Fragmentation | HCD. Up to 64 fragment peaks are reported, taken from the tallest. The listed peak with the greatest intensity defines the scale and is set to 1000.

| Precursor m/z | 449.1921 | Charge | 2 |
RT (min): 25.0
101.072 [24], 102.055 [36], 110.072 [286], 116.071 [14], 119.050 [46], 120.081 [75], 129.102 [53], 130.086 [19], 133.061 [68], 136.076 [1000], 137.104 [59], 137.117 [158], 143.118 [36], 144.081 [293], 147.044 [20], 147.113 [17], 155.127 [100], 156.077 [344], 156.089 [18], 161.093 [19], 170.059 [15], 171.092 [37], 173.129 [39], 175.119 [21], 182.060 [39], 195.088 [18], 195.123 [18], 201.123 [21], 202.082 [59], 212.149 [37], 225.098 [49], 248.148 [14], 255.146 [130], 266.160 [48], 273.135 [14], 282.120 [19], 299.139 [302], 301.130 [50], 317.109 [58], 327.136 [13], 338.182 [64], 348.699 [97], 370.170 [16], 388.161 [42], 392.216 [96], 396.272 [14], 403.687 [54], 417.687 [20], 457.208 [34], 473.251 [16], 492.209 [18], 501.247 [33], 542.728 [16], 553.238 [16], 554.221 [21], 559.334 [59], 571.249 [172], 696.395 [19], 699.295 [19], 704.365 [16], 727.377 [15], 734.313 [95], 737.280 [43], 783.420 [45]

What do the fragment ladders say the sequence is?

For the precursor at m/z 449.1921 in charge state 2+, the neutral mass is 896.370 Da.

y series, read from the C-terminus, beginning at water plus a proton (19.018):
y1 156.077: +137.059 = H
y2 255.146: +99.069 = V
y3 370.170: +115.024 = D
y4 457.208: +87.038 = S
y5 571.249: +114.041 = N
y6 734.313: +163.064 = Y
MH+ minus the last y ion: 163.06 = Y

YYNSDVH matches; calculated mass 896.366 Da.

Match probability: 0.99
Fragment matches:
Y immonium 136.076
y1 156.077
a2 299.139
H immonium 110.072
y5 571.249
y2 255.146
y6 734.313
NS internal 202.082
NSD internal 317.109
y4 457.208
y5-NH3 554.221
y3 370.170
y5-H2O 553.238
b2 327.136